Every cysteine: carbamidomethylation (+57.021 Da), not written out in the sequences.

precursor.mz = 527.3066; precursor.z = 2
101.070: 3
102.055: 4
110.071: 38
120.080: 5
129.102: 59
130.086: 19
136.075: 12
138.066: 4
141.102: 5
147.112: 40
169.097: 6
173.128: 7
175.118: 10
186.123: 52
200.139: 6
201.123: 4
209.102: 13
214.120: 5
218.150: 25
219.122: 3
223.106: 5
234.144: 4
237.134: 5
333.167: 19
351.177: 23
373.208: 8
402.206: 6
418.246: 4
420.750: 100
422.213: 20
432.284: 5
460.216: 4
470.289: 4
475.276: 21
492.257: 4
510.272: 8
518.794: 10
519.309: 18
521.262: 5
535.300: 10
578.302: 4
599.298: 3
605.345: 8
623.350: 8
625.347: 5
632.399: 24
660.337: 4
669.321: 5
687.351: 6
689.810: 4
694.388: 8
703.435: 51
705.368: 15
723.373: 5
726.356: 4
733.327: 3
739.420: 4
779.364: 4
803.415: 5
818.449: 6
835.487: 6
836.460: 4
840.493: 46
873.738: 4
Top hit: NVHAISTLAK
Posterior probability: 99%
Also possible: n/a
PTMs: none
Calculated mass: 1052.5978 Da
Precursor mass error: +0.8 ppm
Explained intensity: 76%
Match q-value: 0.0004
Measured neutral mass: 1052.599 Da
Peak annotations: 147.112: y1 | 218.150: y2 | 432.284: y4 | 519.309: y5 | 632.399: y6 | 703.435: y7 | 840.493: y8 | 420.750: y8^2 | 470.289: y9^2 | 214.120: b2 | 351.177: b3 | 422.213: b4 | 535.300: b5 | 723.373: b7 | 836.460: b8 | 129.102: y1-H2O | 130.086: y1-NH3 | 200.139: y2-H2O | 201.123: y2-NH3 | 333.167: b3-H2O | 705.368: b7-H2O | 818.449: b8-H2O | 186.123: a2 | 518.794: p-NH3^2 | 209.102: int HA | 237.134: int VH | 373.208: int AIST | 110.071: imm H

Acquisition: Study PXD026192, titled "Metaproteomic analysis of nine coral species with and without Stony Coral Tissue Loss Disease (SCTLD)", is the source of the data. Experimental condition: organism: Meandrina meandrites; material: coral nubbin (tissue with skeleton). Digestion was done with trypsin. For these measurements the instrument was Orbitrap Fusion Lumos.